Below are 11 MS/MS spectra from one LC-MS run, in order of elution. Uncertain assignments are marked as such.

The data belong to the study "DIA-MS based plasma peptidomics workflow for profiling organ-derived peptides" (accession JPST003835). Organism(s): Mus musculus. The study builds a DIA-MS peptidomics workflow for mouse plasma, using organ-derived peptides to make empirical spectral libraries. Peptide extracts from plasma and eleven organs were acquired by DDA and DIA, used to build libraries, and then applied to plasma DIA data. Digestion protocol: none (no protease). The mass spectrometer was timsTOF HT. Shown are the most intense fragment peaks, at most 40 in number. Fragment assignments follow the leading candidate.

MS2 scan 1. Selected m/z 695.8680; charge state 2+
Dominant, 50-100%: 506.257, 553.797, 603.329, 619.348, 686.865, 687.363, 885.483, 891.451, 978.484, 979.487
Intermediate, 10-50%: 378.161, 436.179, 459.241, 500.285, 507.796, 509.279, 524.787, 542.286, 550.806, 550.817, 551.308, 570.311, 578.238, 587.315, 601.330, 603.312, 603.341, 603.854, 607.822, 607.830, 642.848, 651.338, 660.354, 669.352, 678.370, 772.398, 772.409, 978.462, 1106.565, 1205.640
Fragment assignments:
- 378.161: y5+
- 500.285: b5+
- 506.257: y6+
- 542.286: b11-NH3++
- 550.806: b11++
- 551.308: b11++ 13C
- 553.797: y12++
- 570.311: b12-H2O++
- 587.315: b6+
- 601.330: y7-H2O+
- 603.329: y13++
- 607.830: b13++
- 619.348: y7+
- 651.338: b14++
- 686.865: parent-H2O++
- 687.363: parent-NH3++
- 772.398: b8+
- 885.483: b9+
- 891.451: y10+
- 978.484: y11+
- 979.487: y11+ 13C
- 1106.565: y12+
- 1205.640: y13+
Putative peptide: GQVKSSGQLKSGGSA (high, 99%)
Chemical formula: C56H99N19O22
Error: +0.2 ppm
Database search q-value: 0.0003
Order not fixed by the main ion series: G1-Q2, G7-Q8

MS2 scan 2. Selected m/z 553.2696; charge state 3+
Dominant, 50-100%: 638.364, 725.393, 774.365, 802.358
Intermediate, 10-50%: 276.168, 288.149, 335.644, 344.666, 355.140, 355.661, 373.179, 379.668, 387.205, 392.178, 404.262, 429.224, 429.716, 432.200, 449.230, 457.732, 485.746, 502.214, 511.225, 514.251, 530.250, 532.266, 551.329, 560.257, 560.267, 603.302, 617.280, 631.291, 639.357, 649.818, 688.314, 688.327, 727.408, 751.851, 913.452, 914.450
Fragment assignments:
- 276.168: y2+
- 288.149: b2+
- 344.666: b7++
- 373.179: b8++
- 404.262: y3+
- 432.200: b4+
- 485.746: y9++
- 502.214: b11-NH3++
- 514.251: y10++
- 532.266: a5+
- 551.329: y4+
- 560.257: b5+
- 603.302: a6+
- 631.291: b6+
- 638.364: y5+
- 688.314: b7+
- 725.393: y6+
- 774.365: a9+
- 802.358: b9+
- 913.452: y8+
- 914.450: y8+ 13C
Putative peptide: MRGSQAGGGMSSFKTR (high, 99%)
Chemical formula: C66H112N24O22S2
Error: +2.7 ppm
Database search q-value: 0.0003
Species: Mus musculus
Order not fixed by the main ion series: M1-R2, G3-S4, T15-R16

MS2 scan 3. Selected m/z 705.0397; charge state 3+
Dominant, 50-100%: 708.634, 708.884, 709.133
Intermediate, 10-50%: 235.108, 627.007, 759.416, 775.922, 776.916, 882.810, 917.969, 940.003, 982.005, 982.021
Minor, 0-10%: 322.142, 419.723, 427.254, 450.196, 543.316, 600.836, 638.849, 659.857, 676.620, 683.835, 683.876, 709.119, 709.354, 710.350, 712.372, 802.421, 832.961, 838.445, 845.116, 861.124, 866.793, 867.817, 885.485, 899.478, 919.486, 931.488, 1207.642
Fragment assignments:
- 235.108: b2+
- 322.142: b3+
- 419.723: y7++
- 450.196: b4+
- 627.007: y17+++
- 710.350: y6+
- 775.922: y14++
- 838.445: y7+
- 931.488: y17-NH3++
- 940.003: y17++
- 1207.642: y11+
Putative peptide: SFSQLKSQGAQLKSYGQQK (fairly high, 90%)
Chemical formula: C92H149N27O30
Error: +0.4 ppm
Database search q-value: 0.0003
Order not fixed by the main ion series: S1-F2, K6-Q8, G9-L12, S14-K19

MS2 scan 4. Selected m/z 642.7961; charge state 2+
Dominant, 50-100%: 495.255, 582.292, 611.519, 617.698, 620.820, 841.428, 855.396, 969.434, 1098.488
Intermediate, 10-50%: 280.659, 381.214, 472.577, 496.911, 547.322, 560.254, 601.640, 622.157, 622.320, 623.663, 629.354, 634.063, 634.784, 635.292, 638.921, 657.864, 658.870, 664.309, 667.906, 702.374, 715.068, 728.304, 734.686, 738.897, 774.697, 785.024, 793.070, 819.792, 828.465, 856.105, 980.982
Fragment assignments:
- 381.214: y3+
- 495.255: y4+
- 582.292: y5+
- 855.396: y7+
- 969.434: y8+
- 1098.488: y9+
Putative peptide: VSENSWSNFKS (high, 99%)
Chemical formula: C56H81N15O20
Error: -0.5 ppm
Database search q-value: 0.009
Species: Mus musculus
Order not fixed by the main ion series: V1-S2, S5-W6, F9-S11

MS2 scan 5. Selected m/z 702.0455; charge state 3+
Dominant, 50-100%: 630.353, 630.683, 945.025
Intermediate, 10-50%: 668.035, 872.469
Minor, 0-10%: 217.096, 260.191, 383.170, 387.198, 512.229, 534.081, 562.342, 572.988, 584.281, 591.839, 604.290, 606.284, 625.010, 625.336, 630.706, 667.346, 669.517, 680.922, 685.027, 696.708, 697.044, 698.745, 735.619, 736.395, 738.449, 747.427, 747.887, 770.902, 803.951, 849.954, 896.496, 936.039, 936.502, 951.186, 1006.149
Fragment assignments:
- 630.353: y17+++
- 630.683: y17+++ 13C
- 747.427: y13++
- 803.951: y14++
- 896.496: y16++
- 936.502: b9-NH3+
- 945.025: y17++
Putative peptide: SQPGQLKTIGQMKSQTMLK (low, 60%)

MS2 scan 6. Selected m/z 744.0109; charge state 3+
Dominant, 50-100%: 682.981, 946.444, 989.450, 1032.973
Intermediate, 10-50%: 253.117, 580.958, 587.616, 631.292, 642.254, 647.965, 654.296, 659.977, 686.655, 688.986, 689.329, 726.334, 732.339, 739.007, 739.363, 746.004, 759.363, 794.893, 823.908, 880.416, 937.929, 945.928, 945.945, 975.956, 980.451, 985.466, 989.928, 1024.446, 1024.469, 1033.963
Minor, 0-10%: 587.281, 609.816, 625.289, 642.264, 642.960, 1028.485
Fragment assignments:
- 253.117: y2+
- 642.254: y7+
- 642.264: b7-H2O+
- 759.363: b15++
- 794.893: b16++
- 880.416: b19++
- 945.945: b20++
- 975.956: y20-H2O++
- 980.451: b21-H2O++
- 989.450: b21++
- 1024.446: b22-NH3++
- 1028.485: y21++
- 1032.973: b22++
Putative peptide: SSSGGHFGLKMRGSQAGGGMSSF (fairly high, 90%)
Chemical formula: C92H144N30O31S2
Error: +2.4 ppm
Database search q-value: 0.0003
Species: Mus musculus
Order not fixed by the main ion series: S3-Q15

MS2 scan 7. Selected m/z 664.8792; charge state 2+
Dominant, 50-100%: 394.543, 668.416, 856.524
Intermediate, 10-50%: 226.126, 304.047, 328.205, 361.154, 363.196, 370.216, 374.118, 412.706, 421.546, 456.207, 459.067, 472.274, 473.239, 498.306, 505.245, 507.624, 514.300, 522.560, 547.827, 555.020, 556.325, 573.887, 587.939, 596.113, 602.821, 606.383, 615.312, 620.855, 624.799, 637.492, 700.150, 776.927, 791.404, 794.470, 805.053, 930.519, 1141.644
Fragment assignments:
- 456.207: b5-NH3+
- 473.239: b5+
- 615.312: b7+
- 856.524: y10+
Putative peptide: SGTNIAAGKAVGIVA (low, 60%)

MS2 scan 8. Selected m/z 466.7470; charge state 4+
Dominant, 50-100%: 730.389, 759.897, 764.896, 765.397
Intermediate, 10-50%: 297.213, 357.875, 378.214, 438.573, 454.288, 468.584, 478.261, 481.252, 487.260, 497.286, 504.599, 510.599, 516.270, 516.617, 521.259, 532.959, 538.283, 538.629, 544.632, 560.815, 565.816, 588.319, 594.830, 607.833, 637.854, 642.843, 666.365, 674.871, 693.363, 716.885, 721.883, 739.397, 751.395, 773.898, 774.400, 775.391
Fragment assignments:
- 481.252: y9++
- 516.270: b10++
- 565.816: b11++
- 594.830: y11++
- 721.883: y14-NH3++
- 730.389: y14++
- 764.896: b15-H2O++
- 765.397: b15-NH3++
- 773.898: b15++
- 774.400: b15++ 13C
- 775.391: b8+
Putative peptide: DFAAISAVQKVGLMDIEG (medium, 75%)

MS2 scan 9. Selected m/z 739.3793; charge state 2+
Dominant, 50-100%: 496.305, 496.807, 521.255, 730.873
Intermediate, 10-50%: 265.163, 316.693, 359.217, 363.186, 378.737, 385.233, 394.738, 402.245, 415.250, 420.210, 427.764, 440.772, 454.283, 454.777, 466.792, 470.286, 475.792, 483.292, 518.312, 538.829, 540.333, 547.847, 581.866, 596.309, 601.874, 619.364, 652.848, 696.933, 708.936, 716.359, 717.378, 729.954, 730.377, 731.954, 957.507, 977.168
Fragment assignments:
- 363.186: y3+
- 420.210: y4+
- 521.255: y5+
- 596.309: y10++
- 652.848: y11++
- 716.359: b5+
- 730.377: parent-H2O++
- 730.873: parent-NH3++
- 957.507: b7+
Putative peptide: [+42.0106]-MLSWRLQTGSEK (high, 99%)
Chemical formula: C64H104N18O20S
Error: +3.1 ppm
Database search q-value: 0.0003
Species: Mus musculus
Order not fixed by the main ion series: S3-R5, L6-Q7, S10-K12

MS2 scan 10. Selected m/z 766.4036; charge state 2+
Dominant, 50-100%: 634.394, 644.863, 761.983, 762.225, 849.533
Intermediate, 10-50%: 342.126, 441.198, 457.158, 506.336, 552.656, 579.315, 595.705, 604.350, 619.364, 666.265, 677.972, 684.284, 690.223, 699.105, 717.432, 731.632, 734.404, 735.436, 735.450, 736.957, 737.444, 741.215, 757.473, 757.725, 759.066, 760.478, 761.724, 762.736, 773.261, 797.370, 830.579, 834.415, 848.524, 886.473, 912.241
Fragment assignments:
- 441.198: int(PEDV)
- 457.158: int(DPED)
- 506.336: y4+
- 634.394: y6+
- 644.863: y12++
- 684.284: b7+
- 717.432: y7-H2O+
- 735.436: y7+
- 797.370: b8+
- 848.524: y8+
Putative peptide: GADPEDVITGAFKVL (fairly high, 90%)
Chemical formula: C69H110N16O23
Error: -0.2 ppm
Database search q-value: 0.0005
Species: Mus musculus
Order not fixed by the main ion series: G1-D3, P4-V7, G10-A11, F12-L15

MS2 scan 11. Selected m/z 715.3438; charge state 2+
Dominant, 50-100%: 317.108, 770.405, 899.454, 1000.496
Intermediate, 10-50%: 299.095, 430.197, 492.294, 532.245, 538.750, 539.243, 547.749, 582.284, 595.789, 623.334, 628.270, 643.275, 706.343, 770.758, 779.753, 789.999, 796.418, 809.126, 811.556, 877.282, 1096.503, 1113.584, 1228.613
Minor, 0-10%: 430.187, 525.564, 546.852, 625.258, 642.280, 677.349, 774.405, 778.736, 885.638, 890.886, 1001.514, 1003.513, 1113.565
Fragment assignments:
- 299.095: b3-H2O+
- 317.108: b3+
- 430.197: b4+
- 492.294: y4+
- 538.750: b9-H2O++
- 539.243: b9-NH3++
- 547.749: b9++
- 595.789: b10-NH3++
- 623.334: y5+
- 642.280: b6-H2O+
- 706.343: parent-H2O++
- 770.405: y6+
- 899.454: y7+
- 1000.496: y8+
- 1113.584: y9+
- 1228.613: y10+
Putative peptide: NSDLTEFMRLFG (high, 99%)
Chemical formula: C63H96N16O20S
Error: +1.6 ppm
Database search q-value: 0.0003
Species: Mus musculus
Order not fixed by the main ion series: N1-S2, L10-G12